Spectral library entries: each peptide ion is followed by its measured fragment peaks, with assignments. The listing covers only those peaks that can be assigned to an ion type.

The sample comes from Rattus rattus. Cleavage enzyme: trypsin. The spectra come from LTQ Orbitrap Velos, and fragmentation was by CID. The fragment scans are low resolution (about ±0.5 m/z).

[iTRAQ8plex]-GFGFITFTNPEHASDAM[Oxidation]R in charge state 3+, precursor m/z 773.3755
362.35 [135] [b1]
393.28 [410] [y3]
402.41 [164] [y7(2+)]
509.31 [194] [b2]
515.26 [261] [y9(2+)]
566.37 [256] [b3]
595.24 [351] [y5]
666.32 [570] [y6]
713.46 [777] [b4]
714.56 [192] [b4 13C]
747.06 [236] [y13(2+)]
803.43 [533] [y7]
804.44 [188] [y7 13C]
826.63 [963] [b5]
827.59 [409] [b5 13C]
862.78 [318] [b13(2+)]
905.73 [128] [y16(2+)]
909.59 [391] [b6-18]
910.61 [157] [b6-18 13C]
927.61 [465] [b6]
928.63 [144] [b6 13C]
963.74 [999] [b15(2+)]
999.31 [136] [b16(2+)]
1029.47 [890] [y9]
1030.51 [344] [y9 13C]
1056.67 [134] [b7-18]
1074.64 [173] [b7]
1143.51 [164] [y10]
1144.60 [124] [y10 13C]
1175.65 [164] [b8]
1244.55 [125] [y11]
1289.67 [537] [b9]
1290.61 [251] [b9 13C]
1515.72 [166] [b11]
1516.75 [137] [b11 13C]
Confidence: 99%

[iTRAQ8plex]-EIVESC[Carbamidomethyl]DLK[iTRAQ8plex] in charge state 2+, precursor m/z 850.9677
434.34 [954] [b1]
435.34 [208] [b1 13C]
451.43 [546] [y1]
452.44 [196] [y1 13C]
519.29 [150] [a2 or y6-18(2+)]
547.36 [999] [b2]
548.28 [89] [b2 13C]
564.44 [849] [y2]
565.45 [271] [y2 13C]
634.40 [125] [y8(2+)]
646.43 [556] [b3]
647.50 [304] [b3 13C]
679.50 [112] [y3]
775.52 [802] [b4]
862.61 [197] [b5]
926.52 [573] [y5]
927.60 [148] [y5 13C]
1055.70 [489] [y6]
1056.70 [330] [y6 13C]
1136.69 [215] [y7-18]
1137.61 [925] [b7]
1138.60 [431] [b7 13C]
1154.81 [512] [y7]
1155.84 [144] [y7 13C]
1250.75 [185] [b8 or y8-17]
1267.72 [360] [y8]
Confidence: 99%

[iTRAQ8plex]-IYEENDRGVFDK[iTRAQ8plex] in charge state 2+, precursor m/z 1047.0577
418.38 [170] [b1]
451.38 [346] [y1]
581.41 [47] [b2]
710.52 [97] [b3]
713.51 [41] [y3]
821.88 [143] [b11(2+)]
839.60 [48] [b4]
869.52 [58] [y5]
953.61 [54] [b5]
1007.71 [43] [y6-18]
1008.63 [65] [y6-17]
1025.55 [51] [y6]
1068.59 [287] [b6]
1069.59 [85] [b6 13C]
1140.77 [51] [y7]
1224.62 [60] [b7]
1254.81 [59] [y8]
1380.82 [56] [b9]
1383.79 [71] [y9]
1384.72 [33] [y9 13C]
1512.86 [37] [y10]
1527.83 [49] [b10]
1528.91 [49] [b10 13C]
1624.85 [37] [b11-18]
1625.81 [97] [b11-17]
1642.80 [999] [b11]
1643.78 [591] [b11 13C]
1657.82 [41] [y11-18]
1675.83 [238] [y11]
1676.85 [110] [y11 13C]
Confidence: 99%

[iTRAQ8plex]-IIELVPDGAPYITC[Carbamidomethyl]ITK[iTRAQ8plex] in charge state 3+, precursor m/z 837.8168
451.37 [405] [y1]
452.33 [57] [y1 13C]
552.35 [703] [y2]
553.43 [131] [y2 13C]
607.11 [66] [b9(2+)]
650.59 [480] [y8(2+)]
655.62 [45] [b10(2+)]
660.52 [48] [b3]
665.49 [274] [y3]
666.57 [73] [y3 13C]
737.14 [84] [b11(2+)]
773.56 [127] [b4]
793.72 [280] [b12(2+)]
808.49 [55] [y4-17]
869.98 [122] [y13(2+)]
872.65 [999] [b5]
873.63 [439] [b5 13C]
926.57 [538] [y5]
927.58 [175] [y5 13C]
980.74 [47] [b15(2+)]
1031.31 [186] [b16(2+)]
1039.73 [76] [y6]
1194.68 [44] [b9-18]
1212.73 [781] [b9]
1213.69 [425] [b9 13C]
1299.67 [138] [y8]
1300.70 [96] [y8 13C]
1472.90 [49] [b11]
1585.86 [85] [b12]
1586.80 [55] [b12 13C]
Confidence: 99%